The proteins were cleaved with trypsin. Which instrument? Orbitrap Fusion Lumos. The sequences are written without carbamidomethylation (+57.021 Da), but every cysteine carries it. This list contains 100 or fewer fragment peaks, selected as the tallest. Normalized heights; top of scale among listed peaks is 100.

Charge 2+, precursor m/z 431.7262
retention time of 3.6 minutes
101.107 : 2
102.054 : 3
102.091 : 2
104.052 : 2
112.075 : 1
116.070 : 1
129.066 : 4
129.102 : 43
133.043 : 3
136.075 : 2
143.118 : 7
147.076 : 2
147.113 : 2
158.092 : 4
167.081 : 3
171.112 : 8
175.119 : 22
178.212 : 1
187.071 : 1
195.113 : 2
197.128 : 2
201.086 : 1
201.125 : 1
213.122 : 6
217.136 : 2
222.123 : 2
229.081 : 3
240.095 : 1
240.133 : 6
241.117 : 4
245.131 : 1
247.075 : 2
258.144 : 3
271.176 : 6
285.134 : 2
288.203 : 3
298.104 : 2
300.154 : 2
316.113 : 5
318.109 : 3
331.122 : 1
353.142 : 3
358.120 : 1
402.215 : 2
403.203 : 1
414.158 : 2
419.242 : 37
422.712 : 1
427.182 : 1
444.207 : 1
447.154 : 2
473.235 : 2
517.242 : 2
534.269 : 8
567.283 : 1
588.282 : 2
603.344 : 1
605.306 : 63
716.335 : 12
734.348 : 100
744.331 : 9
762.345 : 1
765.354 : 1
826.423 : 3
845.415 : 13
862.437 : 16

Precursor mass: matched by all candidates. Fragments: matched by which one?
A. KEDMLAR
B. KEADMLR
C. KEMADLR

Option B: KEADMLR.

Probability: 0.99
Peak identities:
a1	101.107
imm(E)	102.054
imm(M)	104.052
y1-NH3	158.092
y1	175.119
internal-AD	187.071
internal-EA	201.086
internal-ML-CO	217.136
b2-H2O	240.133
b2-NH3	241.117
internal-ML	245.131
internal-DM	247.075
b2	258.144
y2-NH3	271.176
y2	288.203
internal-EAD-H2O	298.104
internal-EAD	316.113
internal-ADM	318.109
y3-NH3	402.215
y3	419.242
b4-NH3	427.182
b4	444.207
internal-EADM	447.154
y4-NH3	517.242
y4	534.269
y5-NH3	588.282
y5	605.306
y6-H2O	716.335
y6	734.348
precursor	862.437